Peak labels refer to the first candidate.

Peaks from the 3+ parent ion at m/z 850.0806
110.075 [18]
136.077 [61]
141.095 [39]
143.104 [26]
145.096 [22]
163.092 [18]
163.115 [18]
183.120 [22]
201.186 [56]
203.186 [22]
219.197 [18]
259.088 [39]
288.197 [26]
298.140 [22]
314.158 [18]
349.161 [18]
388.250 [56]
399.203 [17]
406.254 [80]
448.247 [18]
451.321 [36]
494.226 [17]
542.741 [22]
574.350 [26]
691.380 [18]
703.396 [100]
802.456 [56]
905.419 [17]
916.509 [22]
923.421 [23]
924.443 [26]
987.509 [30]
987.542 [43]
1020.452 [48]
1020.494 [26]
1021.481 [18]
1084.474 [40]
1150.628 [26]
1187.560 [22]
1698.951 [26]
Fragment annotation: 136.077 -> imm(Y) | 298.140 -> internal PAE | 406.254 -> b1 | 542.741 -> y9^2 | 574.350 -> b3 | 703.396 -> b4 | 802.456 -> b5 | 916.509 -> b6 | 923.421 -> y16^2 | 987.542 -> b7 | 1084.474 -> y9
Best candidate: [+304.2054]-TPAEVNAYLSNPSEYTNAM[+15.9949]R
Confidence: probable, 90%
Modified residues: an iTRAQ 8-plex tag on the N-terminus and oxidation on M19
Calculated monoisotopic mass: 2547.2218 Da
Mass error: -0.7 ppm
Matched intensity: 39%
Bonds covered: 7 of 19
Source protein: E1 ubiquitin-activating enzyme (Ahy_A07g032472, A0A445C6Y4)
Precursor neutral mass: 2547.220 Da

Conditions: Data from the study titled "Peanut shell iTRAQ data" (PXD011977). Material from Arachis hypogaea was analysed. Conditions of this sample: run type: fraction series; material: shell; extract: high-pH reversed-phase peptide fraction; itraq channels: mixed treatment conditions. Proteins were subjected to digestion with trypsin. Mass spectrometer used: TripleTOF 5600.